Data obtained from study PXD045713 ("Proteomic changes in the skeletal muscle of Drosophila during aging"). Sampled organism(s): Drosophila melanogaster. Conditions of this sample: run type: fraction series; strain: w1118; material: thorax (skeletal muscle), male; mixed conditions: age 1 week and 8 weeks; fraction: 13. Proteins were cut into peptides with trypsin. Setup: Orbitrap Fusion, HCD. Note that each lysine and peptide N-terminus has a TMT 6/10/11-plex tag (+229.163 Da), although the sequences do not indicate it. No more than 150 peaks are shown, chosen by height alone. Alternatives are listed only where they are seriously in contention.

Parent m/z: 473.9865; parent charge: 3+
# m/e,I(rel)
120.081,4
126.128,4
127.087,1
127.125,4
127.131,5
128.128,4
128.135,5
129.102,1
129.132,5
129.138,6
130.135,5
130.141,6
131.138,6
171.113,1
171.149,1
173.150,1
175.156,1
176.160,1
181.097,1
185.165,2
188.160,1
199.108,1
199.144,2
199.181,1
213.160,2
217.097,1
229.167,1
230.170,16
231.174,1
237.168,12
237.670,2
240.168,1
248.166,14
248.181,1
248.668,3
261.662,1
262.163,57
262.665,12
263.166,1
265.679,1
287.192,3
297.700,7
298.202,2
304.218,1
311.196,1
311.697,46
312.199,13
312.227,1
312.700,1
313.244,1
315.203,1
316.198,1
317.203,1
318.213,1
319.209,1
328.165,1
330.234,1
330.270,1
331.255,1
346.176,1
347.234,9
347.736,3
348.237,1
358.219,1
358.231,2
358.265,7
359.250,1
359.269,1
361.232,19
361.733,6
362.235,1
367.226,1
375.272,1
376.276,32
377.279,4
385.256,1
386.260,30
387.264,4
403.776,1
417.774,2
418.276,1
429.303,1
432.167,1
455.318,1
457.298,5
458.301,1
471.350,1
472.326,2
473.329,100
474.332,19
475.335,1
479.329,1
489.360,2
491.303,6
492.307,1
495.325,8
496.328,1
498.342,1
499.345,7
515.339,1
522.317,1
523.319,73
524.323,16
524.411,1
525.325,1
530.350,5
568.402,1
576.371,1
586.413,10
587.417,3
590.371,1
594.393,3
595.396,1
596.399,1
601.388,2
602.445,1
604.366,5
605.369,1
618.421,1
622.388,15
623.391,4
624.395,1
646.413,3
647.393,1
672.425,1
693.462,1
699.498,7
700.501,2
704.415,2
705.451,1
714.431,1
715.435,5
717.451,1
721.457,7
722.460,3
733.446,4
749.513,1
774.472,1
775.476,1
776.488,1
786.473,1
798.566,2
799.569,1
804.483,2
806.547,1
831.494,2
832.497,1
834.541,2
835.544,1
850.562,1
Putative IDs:
- GVHVVLLPK (very strong, 99%)
Formula: C62[13C]8H120N14[15N]2O14
Mass error: -0.2 ppm
Bonds covered: 8 of 8
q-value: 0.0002
From protein: Protein CLP1 homolog (cbc, Q7K284)
Observed mass: 1418.938 Da
Order not shown by the fragments: none
Assigned peaks:
376.276: y(1) +K
237.168: y(2)^2 +P
586.413: y(3) +L
699.498: y(4) +L
798.566: y(5) +V
287.192: b(1) +G
386.260: b(2) +V
523.319: b(3) +H
262.163: b(3)^2
622.388: b(4) +V
311.697: b(4)^2
721.457: b(5) +V
361.232: b(5)^2
834.541: b(6) +L
417.774: b(6)^2
359.250: y(1)-NH3
455.318: y(2)-H2O
568.402: y(3)-H2O
358.265: a(2)
495.325: a(3)
594.393: a(4)
693.462: a(5)
806.547: a(6)
171.149: internal VV-CO
185.165: internal VL-CO
199.144: internal VV
213.160: internal VL
312.227: internal VVL
230.170: tag ion
126.128: reporter
127.125: reporter
127.131: reporter
128.128: reporter
128.135: reporter
129.132: reporter
129.138: reporter
130.135: reporter
130.141: reporter
131.138: reporter
231.174: tag ion isotope
237.670: y(2)^2 isotope
262.665: b(3)^2 isotope
263.166: b(3)^2 2nd isotope
312.199: b(4)^2 isotope
312.700: b(4)^2 2nd isotope
359.269: a(2) isotope
361.733: b(5)^2 isotope
362.235: b(5)^2 2nd isotope
377.279: y(1) isotope
387.264: b(2) isotope
418.276: b(6)^2 isotope
496.328: a(3) isotope
524.323: b(3) isotope
525.325: b(3) 2nd isotope
587.417: y(3) isotope
595.396: a(4) isotope
596.399: a(4) 2nd isotope
623.391: b(4) isotope
624.395: b(4) 2nd isotope
700.501: y(4) isotope
722.460: b(5) isotope
799.569: y(5) isotope
835.544: b(6) isotope